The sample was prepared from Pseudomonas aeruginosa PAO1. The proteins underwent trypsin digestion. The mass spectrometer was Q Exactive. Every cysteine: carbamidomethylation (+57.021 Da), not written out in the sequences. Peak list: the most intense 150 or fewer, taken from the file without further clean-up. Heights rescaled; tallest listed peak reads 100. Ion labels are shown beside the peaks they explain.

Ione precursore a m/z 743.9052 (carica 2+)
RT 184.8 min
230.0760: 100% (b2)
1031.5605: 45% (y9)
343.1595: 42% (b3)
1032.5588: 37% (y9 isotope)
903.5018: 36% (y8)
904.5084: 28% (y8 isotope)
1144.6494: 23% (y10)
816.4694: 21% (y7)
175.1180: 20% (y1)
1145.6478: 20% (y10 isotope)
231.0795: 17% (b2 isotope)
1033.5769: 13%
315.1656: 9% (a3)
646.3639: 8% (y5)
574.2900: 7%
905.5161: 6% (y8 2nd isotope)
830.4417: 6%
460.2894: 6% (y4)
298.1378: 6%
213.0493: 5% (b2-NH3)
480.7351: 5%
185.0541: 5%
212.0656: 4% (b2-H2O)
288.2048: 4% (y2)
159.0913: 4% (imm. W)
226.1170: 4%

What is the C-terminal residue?
Residue: arginine (R).

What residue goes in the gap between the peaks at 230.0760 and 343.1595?
Measured gap 113.0835 versus residue mass 113.0841: a match to leucine or isoleucine (L/I).

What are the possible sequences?
- DNLLQSGLWTALR - very high, 99%

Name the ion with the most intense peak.
m/z 230.0760 is due to b2, that is, the first 2 residues (DN), charge 1+.

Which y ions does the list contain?
y1, y2, y4, y5, y7, y8, y9 and y10.

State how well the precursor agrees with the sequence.
The deviation from the calculated m/z of 743.9043 is +1.3 ppm.